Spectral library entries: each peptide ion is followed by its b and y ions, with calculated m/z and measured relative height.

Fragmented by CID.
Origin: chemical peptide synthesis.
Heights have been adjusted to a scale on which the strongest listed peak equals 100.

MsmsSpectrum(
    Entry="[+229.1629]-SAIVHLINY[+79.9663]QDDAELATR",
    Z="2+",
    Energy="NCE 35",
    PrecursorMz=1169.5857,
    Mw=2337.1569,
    peak_list=[(347.204,5,"y3"),(388.239,28,"b2"),(460.288,26,"y4"),(501.323,56,"b3"),(509.744,3,"y9++"),(589.330,15,"y5"),(600.392,70,"b4"),(631.258,2,"y10++"),(660.367,100,"y6"),(688.280,11,"y11++"),(724.879,5,"b10++"),(737.451,65,"b5"),(744.822,11,"y12++"),(775.394,76,"y7"),(782.392,8,"b11++"),(801.364,6,"y13++"),(839.906,18,"b12++"),(850.535,76,"b6"),(869.893,23,"y14++"),(875.424,24,"b13++"),(890.421,32,"y8"),(919.428,20,"y15++"),(939.945,25,"b14++"),(963.619,73,"b7"),(975.970,23,"y16++"),(996.487,29,"b15++"),(1011.488,16,"y17++"),(1018.480,32,"y9"),(1032.006,18,"b16++"),(1077.662,57,"b8"),(1082.530,37,"b17++"),(1261.510,28,"y10"),(1320.691,25,"b9"),(1375.553,53,"y11"),(1448.750,11,"b10"),(1488.637,57,"y12"),(1563.777,69,"b11"),(1601.721,30,"y13"),(1678.804,64,"b12"),(1738.780,61,"y14"),(1749.841,12,"b13"),(1837.848,26,"y15"),(1878.884,16,"b14"),(1950.932,8,"y16"),(1991.968,10,"b15")]
)

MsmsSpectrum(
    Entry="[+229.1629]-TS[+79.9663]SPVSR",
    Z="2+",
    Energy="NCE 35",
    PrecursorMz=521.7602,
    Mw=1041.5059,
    peak_list=[(175.119,15,"y1"),(229.640,1,"y4++"),(262.151,9,"y2"),(273.156,2,"y5++"),(331.218,10,"b1"),(356.655,4,"y6++"),(361.219,4,"y3"),(458.272,70,"y4"),(498.216,46,"b2"),(545.304,100,"y5"),(585.248,8,"b3"),(682.301,4,"b4"),(712.303,4,"y6"),(781.369,17,"b5"),(868.401,7,"b6")]
)

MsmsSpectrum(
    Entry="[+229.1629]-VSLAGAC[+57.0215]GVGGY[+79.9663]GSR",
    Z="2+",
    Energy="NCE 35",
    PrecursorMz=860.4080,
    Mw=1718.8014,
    peak_list=[(262.151,1,"y2"),(319.172,4,"y3"),(329.239,43,"b1"),(388.160,5,"y7++"),(416.271,45,"b2"),(529.355,56,"b3"),(560.716,2,"y11++"),(562.202,5,"y4"),(596.234,6,"y12++"),(600.392,80,"b4"),(619.224,14,"y5"),(652.776,2,"y13++"),(657.413,38,"b5"),(676.245,65,"y6"),(696.292,2,"y14++"),(728.450,51,"b6"),(775.313,25,"y7"),(832.335,59,"y8"),(888.481,34,"b7"),(945.503,36,"b8"),(992.366,19,"y9"),(1044.571,78,"b9"),(1063.403,24,"y10"),(1101.592,22,"b10"),(1120.424,100,"y11"),(1158.614,8,"b11"),(1191.461,63,"y12"),(1304.545,24,"y13"),(1391.577,70,"y14"),(1401.644,10,"b12"),(1458.665,4,"b13"),(1545.697,8,"b14")]
)

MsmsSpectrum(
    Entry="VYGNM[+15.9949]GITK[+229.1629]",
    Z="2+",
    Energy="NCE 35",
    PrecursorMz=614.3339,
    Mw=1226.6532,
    peak_list=[(263.139,3,"b2"),(320.160,1,"b3"),(324.218,3,"y4++"),(376.276,37,"y1"),(397.736,5,"y5++"),(434.203,6,"b4"),(454.757,7,"y6++"),(477.323,100,"y2"),(483.268,29,"y7++"),(564.800,31,"y8++"),(581.239,22,"b5"),(590.407,19,"y3"),(638.260,4,"b6"),(647.429,41,"y4"),(751.344,17,"b7"),(794.464,11,"y5"),(852.392,5,"b8"),(908.507,2,"y6"),(965.529,9,"y7")]
)

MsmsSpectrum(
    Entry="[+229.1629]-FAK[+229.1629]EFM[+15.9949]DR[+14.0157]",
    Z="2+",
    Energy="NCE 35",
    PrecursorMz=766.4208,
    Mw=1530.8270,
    peak_list=[(304.162,3,"y2"),(377.239,9,"b1"),(448.276,5,"b2"),(451.197,1,"y3"),(467.792,5,"b4++"),(542.787,1,"y6++"),(578.305,6,"y7++"),(598.265,20,"y4"),(614.844,1,"b6++"),(672.357,59,"b7++"),(727.308,10,"y5"),(805.534,7,"b3"),(934.576,39,"b4"),(1081.645,5,"b5"),(1084.566,4,"y6"),(1155.603,6,"y7"),(1228.680,3,"b6"),(1343.707,100,"b7")]
)

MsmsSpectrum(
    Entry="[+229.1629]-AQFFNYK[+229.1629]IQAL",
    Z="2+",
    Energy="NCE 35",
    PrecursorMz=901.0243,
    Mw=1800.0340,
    peak_list=[(301.207,11,"b1"),(401.273,4,"y5++"),(429.266,19,"b2"),(444.282,1,"y4"),(576.334,15,"b3"),(679.387,100,"b7++"),(723.403,14,"b4"),(735.929,87,"b8++"),(801.540,29,"y5"),(837.446,35,"b5"),(964.603,9,"y6"),(1000.509,9,"b6"),(1078.646,10,"y7"),(1225.714,8,"y8"),(1357.767,3,"b7"),(1372.783,6,"y9"),(1470.851,2,"b8"),(1500.841,2,"y10")]
)

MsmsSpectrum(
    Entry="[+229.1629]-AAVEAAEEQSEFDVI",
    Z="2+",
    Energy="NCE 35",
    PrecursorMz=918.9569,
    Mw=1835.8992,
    peak_list=[(301.207,8,"b1"),(346.197,4,"y3"),(372.244,8,"b2"),(471.313,28,"b3"),(493.266,4,"y4"),(600.355,24,"b4"),(622.308,4,"y5"),(671.393,36,"b5"),(709.340,32,"y6"),(742.430,80,"b6"),(837.399,16,"y7"),(871.472,100,"b7"),(966.441,20,"y8"),(1000.515,36,"b8"),(1095.484,16,"y9"),(1128.573,68,"b9"),(1166.521,8,"y10"),(1215.605,12,"b10"),(1237.558,8,"y11"),(1344.648,28,"b11"),(1366.601,4,"y12"),(1491.716,8,"b12"),(1606.743,16,"b13")]
)

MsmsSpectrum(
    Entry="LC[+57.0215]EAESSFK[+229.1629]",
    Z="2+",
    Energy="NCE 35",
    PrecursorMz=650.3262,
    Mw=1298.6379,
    peak_list=[(274.122,22,"b2"),(376.276,58,"y1"),(403.165,14,"b3"),(449.248,1,"y6++"),(474.202,20,"b4"),(513.769,5,"y7++"),(523.344,70,"y2"),(593.784,16,"y8++"),(603.244,37,"b5"),(610.376,62,"y3"),(690.276,13,"b6"),(697.408,100,"y4"),(777.308,15,"b7"),(826.451,45,"y5"),(897.488,34,"y6"),(924.377,15,"b8"),(1026.531,39,"y7")]
)

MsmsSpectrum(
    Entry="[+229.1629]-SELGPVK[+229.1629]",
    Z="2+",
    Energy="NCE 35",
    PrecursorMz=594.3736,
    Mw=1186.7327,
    peak_list=[(315.213,1,"y4++"),(317.202,15,"b1"),(371.755,9,"y5++"),(376.276,62,"y1"),(436.276,2,"y6++"),(446.245,77,"b2"),(475.344,6,"y2"),(559.329,61,"b3"),(572.397,100,"y3"),(616.350,40,"b4"),(629.418,77,"y4"),(713.403,8,"b5"),(742.502,54,"y5"),(812.472,47,"b6"),(871.545,16,"y6")]
)

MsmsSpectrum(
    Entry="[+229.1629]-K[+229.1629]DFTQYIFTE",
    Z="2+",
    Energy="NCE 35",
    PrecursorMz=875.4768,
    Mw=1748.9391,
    peak_list=[(396.177,1,"y3"),(539.818,28,"b5++"),(587.428,2,"b1"),(621.350,84,"b6++"),(677.892,100,"b7++"),(702.455,12,"b2"),(751.426,48,"b8++"),(801.950,33,"b9++"),(849.523,2,"b3"),(950.571,3,"b4"),(1078.630,6,"b5"),(1241.693,8,"b6"),(1354.777,9,"b7"),(1501.846,2,"b8")]
)

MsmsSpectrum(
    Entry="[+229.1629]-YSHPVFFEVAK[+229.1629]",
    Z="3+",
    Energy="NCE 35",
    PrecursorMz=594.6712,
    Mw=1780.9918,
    peak_list=[(309.166,2,"b3++"),(357.692,4,"b4++"),(376.276,22,"y1"),(393.234,34,"b1"),(407.226,40,"b5++"),(447.313,50,"y2"),(480.266,31,"b2"),(546.381,33,"y3"),(554.295,27,"b7++"),(583.345,9,"y8++"),(617.324,29,"b3"),(618.816,100,"b8++"),(668.350,69,"b9++"),(675.424,22,"y4"),(703.869,31,"b10++"),(813.446,9,"b5"),(822.492,17,"y5"),(960.514,2,"b6"),(969.561,21,"y6")]
)

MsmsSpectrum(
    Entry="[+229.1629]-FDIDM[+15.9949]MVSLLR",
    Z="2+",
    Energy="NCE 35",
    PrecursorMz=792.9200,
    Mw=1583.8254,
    peak_list=[(288.203,2,"y2"),(377.239,16,"b1"),(401.287,3,"y3"),(488.319,10,"y4"),(490.749,2,"y8++"),(492.266,100,"b2"),(587.388,2,"y5"),(604.804,5,"y10++"),(605.350,13,"b3"),(718.428,10,"y6"),(865.463,61,"y7"),(867.412,13,"b5"),(980.490,10,"y8"),(998.452,9,"b6"),(1093.574,42,"y9"),(1097.521,11,"b7"),(1184.553,6,"b8"),(1208.601,14,"y10"),(1297.637,5,"b9"),(1410.721,13,"b10")]
)